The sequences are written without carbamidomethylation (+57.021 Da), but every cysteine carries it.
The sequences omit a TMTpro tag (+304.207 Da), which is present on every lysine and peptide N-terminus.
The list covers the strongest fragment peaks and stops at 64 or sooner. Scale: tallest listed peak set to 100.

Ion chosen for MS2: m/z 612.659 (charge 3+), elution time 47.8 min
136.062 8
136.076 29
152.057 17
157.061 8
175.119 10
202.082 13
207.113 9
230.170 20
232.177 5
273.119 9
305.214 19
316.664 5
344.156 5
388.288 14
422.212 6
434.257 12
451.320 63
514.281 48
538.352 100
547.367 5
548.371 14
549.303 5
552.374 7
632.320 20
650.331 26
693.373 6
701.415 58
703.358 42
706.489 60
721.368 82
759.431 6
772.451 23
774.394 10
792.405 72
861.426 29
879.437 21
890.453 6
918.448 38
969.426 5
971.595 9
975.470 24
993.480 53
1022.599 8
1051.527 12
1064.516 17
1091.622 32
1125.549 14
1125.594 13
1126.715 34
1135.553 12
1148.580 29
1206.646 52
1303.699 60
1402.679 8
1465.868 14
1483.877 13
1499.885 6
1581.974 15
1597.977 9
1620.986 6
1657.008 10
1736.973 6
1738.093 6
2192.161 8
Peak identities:
451.320 → y1
538.352 → y2
701.415 → y3
772.451 → y4
434.257 → b1
650.331 → b3
721.368 → b4
792.405 → b5
879.437 → b6
993.480 → b8
1064.516 → b9
1135.553 → b10
549.303 → y9-H2O++
632.320 → b3-H2O
703.358 → b4-H2O
774.394 → b5-H2O
861.426 → b6-H2O
918.448 → b7-H2O
975.470 → b8-H2O
693.373 → a4
202.082 → internal-SGG
273.119 → internal-ASGG
136.076 → immonium Y
305.214 → intact tag
Assignment: EESAASGGAAYSK
Match probability: 99%
Measured neutral mass: 1834.955 Da

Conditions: Derived from Mus musculus. Sample conditions: material: chondrocytes; extract: phosphopeptide enriched (Fe-NTA); fraction: 07. Proteins were digested with trypsin. Acquisition was done on Orbitrap Fusion Lumos.